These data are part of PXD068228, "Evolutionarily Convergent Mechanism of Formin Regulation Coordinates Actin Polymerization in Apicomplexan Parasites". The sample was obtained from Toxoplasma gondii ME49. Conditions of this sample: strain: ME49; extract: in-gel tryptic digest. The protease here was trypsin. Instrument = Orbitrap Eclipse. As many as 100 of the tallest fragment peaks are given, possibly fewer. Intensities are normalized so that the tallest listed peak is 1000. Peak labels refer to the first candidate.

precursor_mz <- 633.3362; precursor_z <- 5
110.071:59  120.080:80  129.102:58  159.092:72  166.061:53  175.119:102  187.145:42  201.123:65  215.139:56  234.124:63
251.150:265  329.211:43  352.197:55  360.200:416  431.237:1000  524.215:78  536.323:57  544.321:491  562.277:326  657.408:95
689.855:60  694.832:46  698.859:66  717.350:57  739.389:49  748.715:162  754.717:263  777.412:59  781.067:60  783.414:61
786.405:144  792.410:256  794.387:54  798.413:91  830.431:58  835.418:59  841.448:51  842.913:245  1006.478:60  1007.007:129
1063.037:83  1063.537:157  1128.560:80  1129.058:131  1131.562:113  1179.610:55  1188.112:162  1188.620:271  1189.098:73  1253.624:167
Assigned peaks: {"y1 +R": 175.119, "y3 +AN": 360.200, "y4 +A": 431.237, "y5 +L": 544.321, "y6 +L": 657.408, "y6^2+": 329.211, "b2 +LH": 251.150, "b3 +T": 352.197, "b5 +LA": 536.323, "b7 +FD": 798.413, "b12^2+": 698.859, "b14^2+ +WV": 841.448, "b20^2+": 1131.562, "b20^3+": 754.717, "b21^2+ +L": 1188.112, "b21^3+": 792.410, "b22^2+ +M": 1253.624, "b12-H2O^2+": 689.855, "b21-NH3^2+": 1179.610, "int TL-CO": 187.145, "int TL": 215.139, "imm H": 110.071, "imm F": 120.080, "imm W": 159.092, "b21^2+ iso1": 1188.620}
Best candidate: LHTLAFDENNKLWVLGSHGELMLLAANR
Chance of being right: 0.90
Calculated monoisotopic mass: 3161.6444 Da; Share of listed intensity explained: 65%; Backbone bonds with an ion: 13 of 27; Protein: Uncharacterized protein (TGME49_232130, A0A125YLA3); Protein positions: 365-392; Neutral mass: 3161.645 Da; Order taken from the database: L1-H2, L4-A5, F6-D7, E8-L12, W13-V14, L15-E20, A26-N27